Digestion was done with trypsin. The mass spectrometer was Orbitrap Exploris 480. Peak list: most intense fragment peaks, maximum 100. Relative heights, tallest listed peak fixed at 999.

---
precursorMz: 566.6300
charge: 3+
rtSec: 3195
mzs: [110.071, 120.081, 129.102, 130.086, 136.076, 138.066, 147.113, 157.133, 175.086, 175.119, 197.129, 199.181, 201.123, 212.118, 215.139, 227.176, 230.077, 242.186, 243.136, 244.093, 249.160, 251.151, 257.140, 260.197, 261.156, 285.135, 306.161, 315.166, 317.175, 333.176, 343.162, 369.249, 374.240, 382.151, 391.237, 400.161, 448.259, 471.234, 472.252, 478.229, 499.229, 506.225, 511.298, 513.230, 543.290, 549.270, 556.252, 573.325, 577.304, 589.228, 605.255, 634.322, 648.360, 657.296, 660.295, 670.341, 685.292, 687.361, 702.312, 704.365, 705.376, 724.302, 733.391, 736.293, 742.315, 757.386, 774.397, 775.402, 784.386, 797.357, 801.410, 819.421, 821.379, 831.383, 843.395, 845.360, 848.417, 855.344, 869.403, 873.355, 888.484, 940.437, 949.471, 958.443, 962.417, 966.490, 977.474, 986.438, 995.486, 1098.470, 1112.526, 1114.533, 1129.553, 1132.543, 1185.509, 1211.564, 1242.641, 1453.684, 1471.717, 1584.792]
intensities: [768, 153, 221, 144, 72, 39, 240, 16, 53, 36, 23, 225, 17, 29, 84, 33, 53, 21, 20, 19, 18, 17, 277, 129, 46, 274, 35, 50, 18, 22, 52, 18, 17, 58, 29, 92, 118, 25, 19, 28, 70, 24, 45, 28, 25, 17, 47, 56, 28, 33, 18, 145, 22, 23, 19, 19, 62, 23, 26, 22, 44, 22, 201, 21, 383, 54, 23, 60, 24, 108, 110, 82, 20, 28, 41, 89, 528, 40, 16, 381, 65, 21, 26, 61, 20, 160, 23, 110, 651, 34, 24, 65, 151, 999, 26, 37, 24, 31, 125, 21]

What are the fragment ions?
147.113 (y1 +K) | 261.156 (y2 +N) | 374.240 (y3 +I) | 511.298 (y4 +H) | 648.360 (y5 +H) | 705.376 (y6 +G) | 819.421 (y7 +N) | 966.490 (y8 +F) | 1129.553 (y9 +Y) | 1242.641 (y10 +L) | 1471.717 (y13 +GGD) | 1584.792 (y14 +I) | 227.176 (b2 +LI) | 129.102 (y1-H2O) | 130.086 (y1-NH3) | 949.471 (y8-NH3) | 1112.526 (y9-NH3) | 784.386 (y14-NH3 2+) | 199.181 (a2) | 230.077 (int(GGD)) | 343.162 (int(IGGD)) | 110.071 (Imm-H) | 120.081 (Imm-F) | 136.076 (Imm-Y)

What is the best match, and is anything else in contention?
1. LIGGDLYFNGHHINK | 0.99
Looks chimeric with: HFDVGEGMLK, 2+, precursor 566.78. Ions: 260.197 (y2) | 285.135 (b2) | 391.237 (y3) | 400.161 (b3) | 448.259 (y4) | 499.229 (b4) | 556.252 (b5) | 577.304 (y5) | 634.322 (y6) | 685.292 (b6) | 733.391 (y7) | 742.315 (b7) | 848.417 (y8) | 873.355 (b8) | 986.438 (b9) | 995.486 (y9)